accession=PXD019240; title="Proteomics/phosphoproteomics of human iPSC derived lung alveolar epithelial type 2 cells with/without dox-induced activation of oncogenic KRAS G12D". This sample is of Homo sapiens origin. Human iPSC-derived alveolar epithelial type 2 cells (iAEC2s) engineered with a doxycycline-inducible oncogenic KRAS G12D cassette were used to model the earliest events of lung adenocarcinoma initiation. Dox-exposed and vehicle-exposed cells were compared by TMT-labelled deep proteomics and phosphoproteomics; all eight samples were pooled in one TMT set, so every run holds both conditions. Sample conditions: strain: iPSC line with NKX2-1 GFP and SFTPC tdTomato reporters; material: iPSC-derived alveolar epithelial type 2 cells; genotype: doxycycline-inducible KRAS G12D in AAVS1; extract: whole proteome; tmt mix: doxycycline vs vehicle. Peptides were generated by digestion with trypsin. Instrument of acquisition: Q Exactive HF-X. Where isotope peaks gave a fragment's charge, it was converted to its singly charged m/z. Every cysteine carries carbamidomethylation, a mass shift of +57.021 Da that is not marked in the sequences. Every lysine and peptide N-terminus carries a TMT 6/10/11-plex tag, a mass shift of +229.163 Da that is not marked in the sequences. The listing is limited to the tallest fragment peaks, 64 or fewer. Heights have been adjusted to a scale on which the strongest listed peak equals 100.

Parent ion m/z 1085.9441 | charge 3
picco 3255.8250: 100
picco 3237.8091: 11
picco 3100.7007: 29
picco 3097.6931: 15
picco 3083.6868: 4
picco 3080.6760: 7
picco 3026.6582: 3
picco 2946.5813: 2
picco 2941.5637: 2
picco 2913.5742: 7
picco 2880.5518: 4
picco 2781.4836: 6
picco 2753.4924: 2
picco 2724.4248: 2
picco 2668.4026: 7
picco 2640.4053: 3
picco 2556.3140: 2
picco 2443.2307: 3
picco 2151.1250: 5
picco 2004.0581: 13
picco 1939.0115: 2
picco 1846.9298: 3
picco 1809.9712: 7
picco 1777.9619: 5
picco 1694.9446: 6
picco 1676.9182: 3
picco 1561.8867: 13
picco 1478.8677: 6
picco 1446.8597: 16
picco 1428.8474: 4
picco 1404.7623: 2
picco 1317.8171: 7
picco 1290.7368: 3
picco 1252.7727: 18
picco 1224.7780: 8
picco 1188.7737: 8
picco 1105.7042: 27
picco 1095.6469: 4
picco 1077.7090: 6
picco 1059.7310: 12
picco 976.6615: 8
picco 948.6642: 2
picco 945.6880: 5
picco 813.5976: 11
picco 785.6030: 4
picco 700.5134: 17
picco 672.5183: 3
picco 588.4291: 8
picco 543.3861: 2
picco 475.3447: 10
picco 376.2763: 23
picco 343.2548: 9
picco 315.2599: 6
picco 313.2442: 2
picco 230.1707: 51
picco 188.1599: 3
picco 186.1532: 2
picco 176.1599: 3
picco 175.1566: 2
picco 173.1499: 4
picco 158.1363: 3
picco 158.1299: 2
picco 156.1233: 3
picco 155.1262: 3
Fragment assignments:
m/z 230.1707: cleaved tag
m/z 315.2599: a1
m/z 343.2548: b1
m/z 376.2763: y1
m/z 475.3447: y2
m/z 588.4291: y3
m/z 672.5183: a2
m/z 700.5134: b2
m/z 785.6030: a3
m/z 813.5976: b3
m/z 945.6880: y4
m/z 948.6642: a4
m/z 976.6615: b4
m/z 1059.7310: y5
m/z 1077.7090: a5
m/z 1105.7042: b5
m/z 1188.7737: y6
m/z 1224.7780: a6
m/z 1252.7727: b6
m/z 1317.8171: y7
m/z 1428.8474: y8-H2O
m/z 1446.8597: y8
m/z 1478.8677: b8
m/z 1561.8867: y9
m/z 1676.9182: y10
m/z 1694.9446: b10
m/z 1777.9619: y11
m/z 1809.9712: b11
m/z 1939.0115: b12
m/z 2004.0581: y13
m/z 2151.1250: y14
m/z 2443.2307: y16
m/z 2556.3140: y17
m/z 2640.4053: a16
m/z 2668.4026: b16
m/z 2753.4924: a17
m/z 2781.4836: b17
m/z 2880.5518: b18
m/z 2913.5742: y18
m/z 3255.8250: parent
What it could be: {"IKIYEFPETDDEEENKLVK": 0.99}
Elemental formula: C137[13C]16H243N27[15N]4O45; Matched intensity: 80%; Bonds covered: 17 of 18; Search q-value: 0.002; Protein: Septin-7 (SEPTIN7, Q16181); Taxon: Homo sapiens; Order not fixed by the main ion series: P7-E8